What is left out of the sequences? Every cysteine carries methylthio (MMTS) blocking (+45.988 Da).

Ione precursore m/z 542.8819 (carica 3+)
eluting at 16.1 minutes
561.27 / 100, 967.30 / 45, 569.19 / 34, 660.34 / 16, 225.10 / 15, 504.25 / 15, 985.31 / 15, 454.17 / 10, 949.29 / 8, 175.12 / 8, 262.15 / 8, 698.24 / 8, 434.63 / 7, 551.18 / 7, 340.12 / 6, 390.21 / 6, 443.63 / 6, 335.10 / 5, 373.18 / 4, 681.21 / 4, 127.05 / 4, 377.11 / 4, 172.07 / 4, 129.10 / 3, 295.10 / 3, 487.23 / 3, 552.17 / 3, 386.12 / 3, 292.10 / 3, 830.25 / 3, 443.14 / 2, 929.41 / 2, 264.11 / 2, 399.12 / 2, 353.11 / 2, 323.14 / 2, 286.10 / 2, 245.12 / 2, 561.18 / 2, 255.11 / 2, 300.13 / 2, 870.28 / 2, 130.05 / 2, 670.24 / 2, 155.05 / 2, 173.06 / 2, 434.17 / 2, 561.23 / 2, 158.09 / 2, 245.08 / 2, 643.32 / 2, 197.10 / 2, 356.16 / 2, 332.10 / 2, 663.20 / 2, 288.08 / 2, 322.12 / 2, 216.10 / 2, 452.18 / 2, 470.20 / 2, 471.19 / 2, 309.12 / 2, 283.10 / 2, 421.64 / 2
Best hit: HSDNDEN(-nh3)GDVGNQSR, probability 0.70
Ion assignments: y1 +R at 175.12, y2 +S at 262.15, y3 +Q at 390.21, y4 +N at 504.25, y5 +G at 561.27, y6 +V at 660.34, y9 +N(-nh3)GD at 929.41, b2 +HS at 225.10, b3 +D at 340.12, b4 +N at 454.17, b5 +D at 569.19, b6 +E at 698.24, b9 +N(-nh3)GD at 967.30, y1-NH3 at 158.09, y2-NH3 at 245.12, y3-NH3 at 373.18, y4-NH3 at 487.23, y6-NH3 at 643.32, b3-H2O at 322.12, b5-H2O at 551.18, b5-NH3 at 552.17, b6-NH3 at 681.21, b9-H2O at 949.29, a2 at 197.10, a6 at 670.24, N(-nh3)G-CO internal at 127.05, N(-nh3)G internal at 155.05, GN internal at 172.07, GD internal at 173.06, QS internal at 216.10, DE internal at 245.08, GNQ internal at 300.13, DEN(-nh3)G internal at 399.12

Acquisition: The sample is from Marchantia polymorpha. enzyme=trypsin. The spectra come from Orbitrap Exploris 480, and fragmentation was by HCD.